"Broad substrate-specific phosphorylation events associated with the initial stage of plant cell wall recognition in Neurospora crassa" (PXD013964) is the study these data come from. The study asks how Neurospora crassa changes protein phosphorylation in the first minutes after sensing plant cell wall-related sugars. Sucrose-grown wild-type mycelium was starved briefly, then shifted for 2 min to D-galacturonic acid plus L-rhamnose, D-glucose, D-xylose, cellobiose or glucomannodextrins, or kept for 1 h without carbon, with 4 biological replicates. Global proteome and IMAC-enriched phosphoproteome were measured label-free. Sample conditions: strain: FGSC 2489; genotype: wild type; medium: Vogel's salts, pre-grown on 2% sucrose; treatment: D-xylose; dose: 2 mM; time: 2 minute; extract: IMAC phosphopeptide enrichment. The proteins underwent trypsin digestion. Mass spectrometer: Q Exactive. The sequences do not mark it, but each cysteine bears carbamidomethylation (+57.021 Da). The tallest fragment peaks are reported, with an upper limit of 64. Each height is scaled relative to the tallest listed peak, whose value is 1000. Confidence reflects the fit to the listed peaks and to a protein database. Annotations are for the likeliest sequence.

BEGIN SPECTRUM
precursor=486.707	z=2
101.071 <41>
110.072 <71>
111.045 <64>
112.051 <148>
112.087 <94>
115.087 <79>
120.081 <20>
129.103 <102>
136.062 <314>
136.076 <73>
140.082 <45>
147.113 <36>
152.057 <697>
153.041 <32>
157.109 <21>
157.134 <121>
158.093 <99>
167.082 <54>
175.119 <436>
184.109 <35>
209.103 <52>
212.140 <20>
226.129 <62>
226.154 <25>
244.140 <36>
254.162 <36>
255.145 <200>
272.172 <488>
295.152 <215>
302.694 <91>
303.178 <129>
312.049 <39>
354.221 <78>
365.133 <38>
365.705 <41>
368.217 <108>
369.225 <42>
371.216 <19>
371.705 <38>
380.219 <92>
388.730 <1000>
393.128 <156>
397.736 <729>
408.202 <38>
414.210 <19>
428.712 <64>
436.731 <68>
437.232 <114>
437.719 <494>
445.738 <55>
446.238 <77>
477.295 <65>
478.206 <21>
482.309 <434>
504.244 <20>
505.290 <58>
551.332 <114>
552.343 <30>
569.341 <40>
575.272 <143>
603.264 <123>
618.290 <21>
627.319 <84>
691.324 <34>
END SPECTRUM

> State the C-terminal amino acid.
Arginine (R).

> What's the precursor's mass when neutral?
It is 971.399 Da, since (m/z − 1.00728) × 2 gives that value.

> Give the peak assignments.
ion	m/z
y1 +R	175.119
y2 +P	272.172
y4 +PL	482.309
y1-18	157.109
y1-17	158.093
y2-18	254.162
y2-17	255.145
y5-98	551.332
y6-98^2	354.221
b2-98	226.129
b3-98	393.128
b5-98	603.264
parent-98^2	437.719
R-17 immonium	112.087

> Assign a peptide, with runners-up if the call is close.
S[Phospho]RS[Phospho]PLPR
P(correct): 0.99
Close rivals: none